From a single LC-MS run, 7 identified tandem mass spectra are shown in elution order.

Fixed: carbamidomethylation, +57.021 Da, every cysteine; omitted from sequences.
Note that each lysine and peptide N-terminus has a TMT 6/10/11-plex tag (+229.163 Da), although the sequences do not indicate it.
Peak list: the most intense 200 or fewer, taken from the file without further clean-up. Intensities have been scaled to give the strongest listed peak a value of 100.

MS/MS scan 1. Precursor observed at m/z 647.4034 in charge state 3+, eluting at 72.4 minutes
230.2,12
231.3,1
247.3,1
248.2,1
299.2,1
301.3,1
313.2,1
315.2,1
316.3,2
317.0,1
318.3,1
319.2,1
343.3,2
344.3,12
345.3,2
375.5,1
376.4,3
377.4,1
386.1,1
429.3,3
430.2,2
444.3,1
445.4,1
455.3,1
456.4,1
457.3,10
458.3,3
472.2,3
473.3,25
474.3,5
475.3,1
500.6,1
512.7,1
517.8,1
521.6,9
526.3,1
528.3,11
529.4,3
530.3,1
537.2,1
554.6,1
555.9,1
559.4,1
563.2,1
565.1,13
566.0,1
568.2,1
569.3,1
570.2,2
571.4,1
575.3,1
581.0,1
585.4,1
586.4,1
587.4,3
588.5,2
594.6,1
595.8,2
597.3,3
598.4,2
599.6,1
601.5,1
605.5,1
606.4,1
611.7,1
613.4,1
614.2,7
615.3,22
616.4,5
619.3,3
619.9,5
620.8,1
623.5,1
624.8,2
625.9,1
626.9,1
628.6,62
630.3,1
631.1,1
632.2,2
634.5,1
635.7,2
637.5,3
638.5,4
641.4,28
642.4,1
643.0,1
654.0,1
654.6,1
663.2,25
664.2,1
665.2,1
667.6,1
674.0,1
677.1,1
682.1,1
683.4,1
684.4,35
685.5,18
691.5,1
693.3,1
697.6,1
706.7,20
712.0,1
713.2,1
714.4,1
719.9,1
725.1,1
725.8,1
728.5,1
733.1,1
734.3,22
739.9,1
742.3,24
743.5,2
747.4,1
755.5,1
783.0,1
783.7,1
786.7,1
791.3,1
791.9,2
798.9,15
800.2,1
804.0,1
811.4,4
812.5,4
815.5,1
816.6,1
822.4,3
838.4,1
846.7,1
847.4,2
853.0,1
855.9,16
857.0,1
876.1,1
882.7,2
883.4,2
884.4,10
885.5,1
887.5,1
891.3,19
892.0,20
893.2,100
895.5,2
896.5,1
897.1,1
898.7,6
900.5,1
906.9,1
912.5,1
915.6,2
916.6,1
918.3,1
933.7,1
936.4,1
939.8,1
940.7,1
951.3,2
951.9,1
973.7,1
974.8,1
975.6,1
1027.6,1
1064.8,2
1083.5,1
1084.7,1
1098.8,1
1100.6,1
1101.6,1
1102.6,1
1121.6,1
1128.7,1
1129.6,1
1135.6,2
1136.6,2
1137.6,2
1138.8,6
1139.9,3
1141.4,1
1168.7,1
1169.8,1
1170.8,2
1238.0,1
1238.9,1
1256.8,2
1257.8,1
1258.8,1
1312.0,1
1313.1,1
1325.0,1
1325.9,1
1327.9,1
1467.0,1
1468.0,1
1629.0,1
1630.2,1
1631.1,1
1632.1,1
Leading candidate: NLASPVSKPNPK as its M+1 isotope - firm, 99%
Bond coverage: 10 of 11; Measured neutral mass: 1939.188 Da (M+1 peak)
What each peak is: y1+ at 376.4, y2+ at 473.3, y3+ at 587.4, y4+ at 684.4, y5++ at 521.6, y6++ at 565.1, y8++ at 663.2, y9++ at 706.7, y10++ at 742.3, y11++ at 798.9, b1+ at 344.3, b2+ at 457.3, b3+ at 528.3, b4+ at 615.3, b6+ at 811.4, b7+ at 898.7, b8++ at 628.6, b10++ at 734.3, b4-H2O+ at 597.3, b8-H2O++ at 619.3, a2+ at 429.3, p-H2O+++ at 641.4, y1+ M+1 at 377.4, b2+ M+1 at 458.3, y2+ M+1 at 474.3, b3+ M+1 at 529.4, b4+ M+1 at 616.4, y4+ M+1 at 685.5

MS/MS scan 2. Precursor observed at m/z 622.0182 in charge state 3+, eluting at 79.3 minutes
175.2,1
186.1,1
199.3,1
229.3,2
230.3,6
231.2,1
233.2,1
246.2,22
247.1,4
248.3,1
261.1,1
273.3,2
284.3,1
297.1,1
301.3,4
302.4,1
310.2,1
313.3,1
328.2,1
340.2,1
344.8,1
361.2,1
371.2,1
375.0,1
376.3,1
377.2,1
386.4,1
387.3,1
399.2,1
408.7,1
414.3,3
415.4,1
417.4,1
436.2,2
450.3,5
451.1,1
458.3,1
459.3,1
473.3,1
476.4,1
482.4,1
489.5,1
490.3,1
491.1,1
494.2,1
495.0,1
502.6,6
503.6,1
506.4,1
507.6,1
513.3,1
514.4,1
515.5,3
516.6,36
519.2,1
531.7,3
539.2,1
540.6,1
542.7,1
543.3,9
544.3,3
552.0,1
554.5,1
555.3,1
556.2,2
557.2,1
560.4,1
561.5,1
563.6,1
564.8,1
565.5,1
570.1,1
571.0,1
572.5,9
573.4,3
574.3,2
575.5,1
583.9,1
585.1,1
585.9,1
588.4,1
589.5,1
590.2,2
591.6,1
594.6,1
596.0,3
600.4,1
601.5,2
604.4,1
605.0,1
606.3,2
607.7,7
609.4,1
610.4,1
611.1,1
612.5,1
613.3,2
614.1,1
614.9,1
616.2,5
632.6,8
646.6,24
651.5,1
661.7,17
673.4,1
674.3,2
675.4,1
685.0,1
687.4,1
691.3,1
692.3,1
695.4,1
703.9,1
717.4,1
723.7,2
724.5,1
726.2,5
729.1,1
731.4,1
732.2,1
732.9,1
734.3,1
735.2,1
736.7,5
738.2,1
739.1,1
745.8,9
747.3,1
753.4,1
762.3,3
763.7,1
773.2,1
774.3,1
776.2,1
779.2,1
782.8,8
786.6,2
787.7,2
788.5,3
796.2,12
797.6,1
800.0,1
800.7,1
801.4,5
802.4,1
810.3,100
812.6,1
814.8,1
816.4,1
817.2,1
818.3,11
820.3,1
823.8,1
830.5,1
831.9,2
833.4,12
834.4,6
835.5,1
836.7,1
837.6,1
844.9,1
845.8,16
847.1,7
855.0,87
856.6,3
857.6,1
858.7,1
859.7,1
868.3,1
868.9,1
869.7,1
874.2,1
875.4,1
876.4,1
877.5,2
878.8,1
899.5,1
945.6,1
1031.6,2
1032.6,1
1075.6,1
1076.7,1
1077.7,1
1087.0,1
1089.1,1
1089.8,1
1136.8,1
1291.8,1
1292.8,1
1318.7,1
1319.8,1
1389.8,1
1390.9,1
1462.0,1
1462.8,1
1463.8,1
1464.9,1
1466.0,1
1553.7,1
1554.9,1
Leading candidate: ALEMKPYPTQ(deam)AR - good, 95%
Bond coverage: 9 of 11; Measured neutral mass: 1863.033 Da
What each peak is: y2+ at 246.2, y7+ at 833.4, y8++ at 596.0, y9++ at 661.7, y10++ at 726.2, y11++ at 782.8, b1+ at 301.3, b2+ at 414.3, b3+ at 543.3, b4+ at 674.3, b5++ at 516.6, b7++ at 646.6, b9++ at 745.8, b10++ at 810.3, b11++ at 845.8, a3+ at 515.5, p-H2O+++ at 616.2, b2+ M+1 at 415.4, b3+ M+1 at 544.3, b4+ M+1 at 675.4, y7+ M+1 at 834.4

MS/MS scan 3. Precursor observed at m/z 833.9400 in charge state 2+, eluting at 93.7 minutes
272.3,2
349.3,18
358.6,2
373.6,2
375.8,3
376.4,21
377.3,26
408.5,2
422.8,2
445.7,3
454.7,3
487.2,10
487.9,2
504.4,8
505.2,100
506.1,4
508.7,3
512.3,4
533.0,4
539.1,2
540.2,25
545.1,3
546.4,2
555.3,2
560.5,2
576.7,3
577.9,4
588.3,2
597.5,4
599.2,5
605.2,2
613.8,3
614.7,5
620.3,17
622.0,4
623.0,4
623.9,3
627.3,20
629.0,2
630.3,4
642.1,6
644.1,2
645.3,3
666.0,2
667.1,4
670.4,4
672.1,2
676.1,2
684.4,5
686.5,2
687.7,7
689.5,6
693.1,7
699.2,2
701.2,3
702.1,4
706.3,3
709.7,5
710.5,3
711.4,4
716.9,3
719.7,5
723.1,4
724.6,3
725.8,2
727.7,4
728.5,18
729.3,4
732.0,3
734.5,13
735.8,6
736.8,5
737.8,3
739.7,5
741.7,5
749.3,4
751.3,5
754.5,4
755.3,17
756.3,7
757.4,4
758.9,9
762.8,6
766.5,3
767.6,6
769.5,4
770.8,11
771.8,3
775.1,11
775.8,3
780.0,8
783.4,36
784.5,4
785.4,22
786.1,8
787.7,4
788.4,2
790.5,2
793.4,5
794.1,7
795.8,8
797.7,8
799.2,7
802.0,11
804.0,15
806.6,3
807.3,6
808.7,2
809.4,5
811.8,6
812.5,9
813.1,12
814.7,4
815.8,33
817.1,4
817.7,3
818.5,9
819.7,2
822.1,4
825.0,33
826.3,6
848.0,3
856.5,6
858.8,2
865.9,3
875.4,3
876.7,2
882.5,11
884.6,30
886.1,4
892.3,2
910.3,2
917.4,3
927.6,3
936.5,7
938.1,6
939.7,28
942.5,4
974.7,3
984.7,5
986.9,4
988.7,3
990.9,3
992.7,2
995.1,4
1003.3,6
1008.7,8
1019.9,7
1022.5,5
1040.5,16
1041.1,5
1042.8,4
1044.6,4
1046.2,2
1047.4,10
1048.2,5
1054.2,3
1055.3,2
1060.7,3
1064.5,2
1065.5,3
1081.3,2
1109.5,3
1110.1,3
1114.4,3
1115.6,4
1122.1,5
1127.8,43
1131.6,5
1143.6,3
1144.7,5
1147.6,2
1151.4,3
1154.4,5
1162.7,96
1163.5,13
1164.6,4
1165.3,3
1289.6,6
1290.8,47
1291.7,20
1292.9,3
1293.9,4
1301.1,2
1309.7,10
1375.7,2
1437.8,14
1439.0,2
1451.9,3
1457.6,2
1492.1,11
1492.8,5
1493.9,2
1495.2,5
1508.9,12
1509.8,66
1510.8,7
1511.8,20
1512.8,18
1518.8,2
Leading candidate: FYSTGVYDEK - firm, 99%
Bond coverage: 9 of 9; Measured neutral mass: 1665.865 Da
What each peak is: y1+ at 376.4, y2+ at 505.2, y3+ at 620.3, y4+ at 783.4, y5+ at 882.5, y6+ at 939.7, y7+ at 1040.5, y8+ at 1127.8, y9+ at 1290.8, b1+ at 377.3, b2+ at 540.2, b3+ at 627.3, b4+ at 728.5, b5+ at 785.4, b6+ at 884.6, b7+ at 1047.4, b8+ at 1162.7, y2-H2O+ at 487.2, a1+ at 349.3, p-H2O++ at 825.0, y2+ M+1 at 506.1, y4+ M+1 at 784.5, b7+ M+1 at 1048.2

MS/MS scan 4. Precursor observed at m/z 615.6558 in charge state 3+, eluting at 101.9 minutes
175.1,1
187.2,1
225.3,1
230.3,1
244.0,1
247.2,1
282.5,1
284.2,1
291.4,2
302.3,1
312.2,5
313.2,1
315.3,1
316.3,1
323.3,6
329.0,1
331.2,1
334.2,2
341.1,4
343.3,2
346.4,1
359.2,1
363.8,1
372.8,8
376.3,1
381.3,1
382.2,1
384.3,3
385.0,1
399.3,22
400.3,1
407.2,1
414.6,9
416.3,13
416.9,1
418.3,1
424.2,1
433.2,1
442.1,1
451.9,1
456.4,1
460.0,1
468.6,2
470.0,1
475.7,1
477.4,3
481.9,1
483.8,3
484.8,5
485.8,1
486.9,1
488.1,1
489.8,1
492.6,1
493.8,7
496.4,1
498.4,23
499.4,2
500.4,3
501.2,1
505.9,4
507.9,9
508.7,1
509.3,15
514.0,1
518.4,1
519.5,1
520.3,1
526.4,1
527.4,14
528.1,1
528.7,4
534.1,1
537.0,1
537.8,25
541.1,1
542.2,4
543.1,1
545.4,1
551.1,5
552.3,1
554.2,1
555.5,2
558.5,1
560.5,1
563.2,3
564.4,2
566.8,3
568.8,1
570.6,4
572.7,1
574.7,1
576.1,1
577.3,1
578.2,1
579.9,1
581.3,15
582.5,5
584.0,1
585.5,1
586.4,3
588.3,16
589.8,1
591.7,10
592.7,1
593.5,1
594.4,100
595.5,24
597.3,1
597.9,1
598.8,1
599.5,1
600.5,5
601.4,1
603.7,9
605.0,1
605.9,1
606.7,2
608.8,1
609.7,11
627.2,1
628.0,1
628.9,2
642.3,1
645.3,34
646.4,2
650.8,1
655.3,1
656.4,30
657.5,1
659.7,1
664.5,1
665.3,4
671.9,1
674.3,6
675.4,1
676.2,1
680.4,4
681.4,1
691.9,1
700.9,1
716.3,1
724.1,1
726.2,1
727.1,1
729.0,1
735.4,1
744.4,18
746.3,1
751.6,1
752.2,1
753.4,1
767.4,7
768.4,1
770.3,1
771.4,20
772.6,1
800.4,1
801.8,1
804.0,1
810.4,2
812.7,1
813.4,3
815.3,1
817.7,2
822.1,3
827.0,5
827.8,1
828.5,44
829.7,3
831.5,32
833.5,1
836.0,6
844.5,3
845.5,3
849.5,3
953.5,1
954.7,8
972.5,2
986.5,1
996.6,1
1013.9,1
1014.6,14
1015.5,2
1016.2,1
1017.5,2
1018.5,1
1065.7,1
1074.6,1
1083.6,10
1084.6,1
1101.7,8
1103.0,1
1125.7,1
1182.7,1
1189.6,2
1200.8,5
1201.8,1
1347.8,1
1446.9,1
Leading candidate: LALEN(deam)GWSVM(ox)VSHR - firm, 99%
Bond coverage: 11 of 13; Measured neutral mass: 1843.946 Da
What each peak is: y2+ at 312.2, y3+ at 399.3, y4+ at 498.4, y5+ at 645.3, y5++ at 323.3, y6+ at 744.4, y6++ at 372.8, y7+ at 831.5, y7++ at 416.3, y8++ at 509.3, y9++ at 537.8, b3+ at 527.4, b4+ at 656.4, b5+ at 771.4, b6+ at 828.5, b7+ at 1014.6, b7++ at 507.9, b8+ at 1101.7, b9+ at 1200.8, b10++ at 674.3, b12++ at 767.4, b13++ at 836.0, y7-H2O+ at 813.4, y9-H2O++ at 528.7, y10-H2O++ at 586.4, b8-H2O+ at 1083.6, b9-H2O++ at 591.7, b13-H2O++ at 827.0, p-H2O+++ at 609.7, y3+ M+1 at 400.3, y5+ M+1 at 646.4, b4+ M+1 at 657.5, b6+ M+1 at 829.7, b7+ M+1 at 1015.5, b8-H2O+ M+1 at 1084.6, b9+ M+1 at 1201.8

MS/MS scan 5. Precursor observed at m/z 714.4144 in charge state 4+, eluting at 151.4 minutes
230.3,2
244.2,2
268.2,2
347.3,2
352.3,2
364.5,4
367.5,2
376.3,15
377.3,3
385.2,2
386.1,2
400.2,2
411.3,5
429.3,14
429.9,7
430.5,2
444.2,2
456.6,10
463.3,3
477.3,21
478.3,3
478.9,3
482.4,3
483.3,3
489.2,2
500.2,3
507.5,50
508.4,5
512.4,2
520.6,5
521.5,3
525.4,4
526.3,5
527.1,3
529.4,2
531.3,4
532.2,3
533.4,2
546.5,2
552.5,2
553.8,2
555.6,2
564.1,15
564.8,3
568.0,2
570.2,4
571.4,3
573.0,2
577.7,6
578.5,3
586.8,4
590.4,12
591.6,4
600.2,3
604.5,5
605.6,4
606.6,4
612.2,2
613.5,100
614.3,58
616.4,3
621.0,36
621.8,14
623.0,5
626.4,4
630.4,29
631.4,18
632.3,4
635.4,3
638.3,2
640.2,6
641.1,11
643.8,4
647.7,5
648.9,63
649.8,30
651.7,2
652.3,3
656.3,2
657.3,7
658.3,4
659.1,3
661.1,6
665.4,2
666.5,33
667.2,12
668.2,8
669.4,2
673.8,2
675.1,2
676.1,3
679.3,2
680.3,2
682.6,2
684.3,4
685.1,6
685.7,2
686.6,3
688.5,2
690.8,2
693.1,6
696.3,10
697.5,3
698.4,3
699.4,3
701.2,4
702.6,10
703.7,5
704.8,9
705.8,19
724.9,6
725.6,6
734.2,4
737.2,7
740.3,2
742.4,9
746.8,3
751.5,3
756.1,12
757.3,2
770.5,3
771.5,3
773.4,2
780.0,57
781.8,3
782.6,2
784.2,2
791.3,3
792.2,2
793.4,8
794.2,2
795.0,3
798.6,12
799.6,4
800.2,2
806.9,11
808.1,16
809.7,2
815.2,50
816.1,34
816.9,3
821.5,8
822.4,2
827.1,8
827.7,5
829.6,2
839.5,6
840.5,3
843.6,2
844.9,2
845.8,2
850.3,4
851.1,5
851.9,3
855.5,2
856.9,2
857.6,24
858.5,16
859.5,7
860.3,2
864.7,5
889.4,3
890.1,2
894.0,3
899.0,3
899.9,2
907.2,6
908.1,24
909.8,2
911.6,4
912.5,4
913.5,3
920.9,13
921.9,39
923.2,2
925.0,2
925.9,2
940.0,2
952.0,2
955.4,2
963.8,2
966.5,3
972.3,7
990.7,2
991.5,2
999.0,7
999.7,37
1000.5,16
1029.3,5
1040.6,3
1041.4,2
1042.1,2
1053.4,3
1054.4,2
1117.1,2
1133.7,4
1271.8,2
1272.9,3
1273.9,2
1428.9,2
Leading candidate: MAVVPALENAAMWNIRPGLLTK as its M+1 isotope - good, 95%
Bond coverage: 14 of 21; Measured neutral mass: 2853.628 Da (M+1 peak)
What each peak is: y1+ at 376.3, y2+ at 477.3, y3+ at 590.4, y6+ at 857.6, y6++ at 429.3, y7++ at 507.5, y8++ at 564.1, y9++ at 621.0, y12++ at 815.2, b3+ at 531.3, b4+ at 630.4, b6+ at 798.6, b7+ at 911.6, b8+ at 1040.6, b11++ at 648.9, b15++ at 920.9, y18+++ or y5-H2O+ at 742.4, y1+ M+1 at 377.3, y2+ M+1 at 478.3, b6+ M+1 at 799.6, y6+ M+1 at 858.5, b8+ M+1 at 1041.4

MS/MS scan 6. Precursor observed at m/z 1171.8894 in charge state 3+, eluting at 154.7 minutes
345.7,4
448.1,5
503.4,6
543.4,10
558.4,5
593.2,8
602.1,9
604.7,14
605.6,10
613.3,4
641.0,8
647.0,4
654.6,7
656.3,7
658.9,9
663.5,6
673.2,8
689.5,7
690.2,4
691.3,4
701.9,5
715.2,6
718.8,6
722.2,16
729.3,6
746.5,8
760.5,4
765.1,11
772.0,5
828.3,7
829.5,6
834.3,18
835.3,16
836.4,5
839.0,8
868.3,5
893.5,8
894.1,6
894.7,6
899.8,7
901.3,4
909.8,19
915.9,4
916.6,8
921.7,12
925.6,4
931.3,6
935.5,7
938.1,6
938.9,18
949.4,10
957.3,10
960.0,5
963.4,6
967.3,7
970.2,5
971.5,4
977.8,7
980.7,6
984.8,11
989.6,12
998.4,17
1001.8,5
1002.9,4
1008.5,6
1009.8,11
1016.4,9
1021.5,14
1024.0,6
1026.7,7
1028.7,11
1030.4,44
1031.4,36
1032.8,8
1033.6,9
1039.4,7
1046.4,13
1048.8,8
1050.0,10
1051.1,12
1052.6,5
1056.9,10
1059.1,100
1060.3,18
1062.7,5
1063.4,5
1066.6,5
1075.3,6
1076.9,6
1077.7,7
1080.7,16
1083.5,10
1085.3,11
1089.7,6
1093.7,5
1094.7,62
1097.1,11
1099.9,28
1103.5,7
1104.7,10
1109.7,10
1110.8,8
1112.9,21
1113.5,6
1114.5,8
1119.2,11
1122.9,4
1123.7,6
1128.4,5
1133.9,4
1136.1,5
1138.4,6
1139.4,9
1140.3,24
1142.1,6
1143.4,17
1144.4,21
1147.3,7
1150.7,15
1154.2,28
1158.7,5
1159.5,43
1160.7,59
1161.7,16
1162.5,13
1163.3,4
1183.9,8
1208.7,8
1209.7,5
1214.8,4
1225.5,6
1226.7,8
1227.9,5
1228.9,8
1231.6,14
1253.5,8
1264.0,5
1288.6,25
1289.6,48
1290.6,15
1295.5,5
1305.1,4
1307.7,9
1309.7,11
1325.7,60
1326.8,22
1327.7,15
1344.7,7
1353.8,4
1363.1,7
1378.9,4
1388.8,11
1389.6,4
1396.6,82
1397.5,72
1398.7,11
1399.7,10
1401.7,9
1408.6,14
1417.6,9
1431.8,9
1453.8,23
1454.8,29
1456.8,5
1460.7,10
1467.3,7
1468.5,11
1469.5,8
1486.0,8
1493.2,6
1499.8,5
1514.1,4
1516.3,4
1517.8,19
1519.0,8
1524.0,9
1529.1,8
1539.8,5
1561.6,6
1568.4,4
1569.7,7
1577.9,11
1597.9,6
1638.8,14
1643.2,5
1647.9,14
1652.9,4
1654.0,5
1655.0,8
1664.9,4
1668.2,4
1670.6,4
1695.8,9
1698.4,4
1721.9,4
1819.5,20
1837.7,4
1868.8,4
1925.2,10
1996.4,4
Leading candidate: SAAVMGFDMSVAGPSGPGFEVEPEVLEECQ(deam)R as its M+1 isotope - good, 90%
Bond coverage: 17 of 30; Measured neutral mass: 3512.646 Da (M+1 peak)
What each peak is: y4+ at 593.2, y5+ at 722.2, y9+ at 1160.7, y10+ at 1289.6, y11+ at 1388.8, y12+ at 1517.8, y13+ at 1664.9, y14+ at 1721.9, y18++ at 1030.4, y19++ at 1059.1, y20++ at 1094.7, b4+ at 558.4, b5+ at 689.5, b6+ at 746.5, b7+ at 893.5, b8+ at 1008.5, b10+ at 1226.7, b11+ at 1325.7, b13+ at 1453.8, b19++ at 998.4, b21++ at 1112.9, b26++ at 1396.6, b27++ at 1460.7, b11-H2O+ at 1307.7, b19-H2O++ at 989.6, y9+ M+1 at 1161.7, b10+ M+1 at 1227.9, y10+ M+1 at 1290.6, b11+ M+1 at 1326.8, y11+ M+1 at 1389.6

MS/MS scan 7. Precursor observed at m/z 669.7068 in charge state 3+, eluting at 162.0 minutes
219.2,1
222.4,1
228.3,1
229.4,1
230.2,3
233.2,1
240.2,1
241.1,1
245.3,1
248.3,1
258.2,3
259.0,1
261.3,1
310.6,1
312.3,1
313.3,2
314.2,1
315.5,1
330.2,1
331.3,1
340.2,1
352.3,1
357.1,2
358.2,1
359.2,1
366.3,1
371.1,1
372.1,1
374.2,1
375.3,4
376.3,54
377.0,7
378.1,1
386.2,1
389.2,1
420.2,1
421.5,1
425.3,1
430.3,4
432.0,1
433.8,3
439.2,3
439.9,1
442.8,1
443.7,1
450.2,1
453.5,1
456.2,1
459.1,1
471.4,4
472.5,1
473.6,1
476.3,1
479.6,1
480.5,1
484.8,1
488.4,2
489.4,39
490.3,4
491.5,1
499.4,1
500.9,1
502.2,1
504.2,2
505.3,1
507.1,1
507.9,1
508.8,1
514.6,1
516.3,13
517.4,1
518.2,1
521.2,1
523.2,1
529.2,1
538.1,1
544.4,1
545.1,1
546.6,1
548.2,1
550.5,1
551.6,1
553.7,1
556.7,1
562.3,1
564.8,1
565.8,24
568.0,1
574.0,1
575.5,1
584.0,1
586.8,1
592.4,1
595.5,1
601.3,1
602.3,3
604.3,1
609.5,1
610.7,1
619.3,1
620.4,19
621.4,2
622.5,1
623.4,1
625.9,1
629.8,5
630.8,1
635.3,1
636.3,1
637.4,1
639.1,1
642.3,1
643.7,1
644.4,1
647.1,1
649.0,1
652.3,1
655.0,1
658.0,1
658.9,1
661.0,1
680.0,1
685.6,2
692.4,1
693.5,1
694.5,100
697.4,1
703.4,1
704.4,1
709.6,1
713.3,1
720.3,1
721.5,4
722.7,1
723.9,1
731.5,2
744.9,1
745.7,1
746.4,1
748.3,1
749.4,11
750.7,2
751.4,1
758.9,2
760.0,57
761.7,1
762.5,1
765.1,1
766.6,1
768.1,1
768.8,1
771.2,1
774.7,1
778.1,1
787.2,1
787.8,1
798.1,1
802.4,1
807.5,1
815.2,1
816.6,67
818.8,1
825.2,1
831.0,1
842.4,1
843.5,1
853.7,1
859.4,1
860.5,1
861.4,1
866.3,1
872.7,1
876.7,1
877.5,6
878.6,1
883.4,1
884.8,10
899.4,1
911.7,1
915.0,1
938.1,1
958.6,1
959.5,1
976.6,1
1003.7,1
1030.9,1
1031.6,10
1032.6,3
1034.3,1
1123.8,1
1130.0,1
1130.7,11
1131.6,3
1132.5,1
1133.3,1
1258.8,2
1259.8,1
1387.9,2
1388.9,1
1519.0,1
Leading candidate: GYGLTYFVQEMLK - firm, 99%
Bond coverage: 6 of 12; Measured neutral mass: 2006.099 Da
What each peak is: y1+ at 376.3, y2+ at 489.4, y4+ at 749.4, y4++ at 375.3, y5+ at 877.5, y5++ at 439.2, b5+ at 721.5, b7+ at 1031.6, b7++ at 516.3, b8+ at 1130.7, b8++ at 565.8, b9++ at 629.8, b11++ at 760.0, b12++ at 816.6, y2-H2O+ at 471.4, b6-H2O++ at 433.8, y3+ or b4+ at 620.4, y9++ or b10++ at 694.5, y2-H2O+ M+1 at 472.5, y2+ M+1 at 490.3, b5+ M+1 at 722.7, y5+ M+1 at 878.6, b7+ M+1 at 1032.6, b8+ M+1 at 1131.6

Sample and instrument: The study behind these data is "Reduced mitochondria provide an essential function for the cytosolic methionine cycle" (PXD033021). Organism(s): Paratrimastix pyriformis. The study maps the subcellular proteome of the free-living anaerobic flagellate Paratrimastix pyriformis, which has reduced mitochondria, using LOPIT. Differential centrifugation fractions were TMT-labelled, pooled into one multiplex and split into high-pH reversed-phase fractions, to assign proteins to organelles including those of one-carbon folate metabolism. Sample conditions: material: cells; tmt channels: differential centrifugation subcellular fractions (LOPIT). Digestion protease: trypsin. Mass spectrometer Orbitrap Fusion, fragmentation CID. Expect fragment mass errors of up to 0.5 m/z.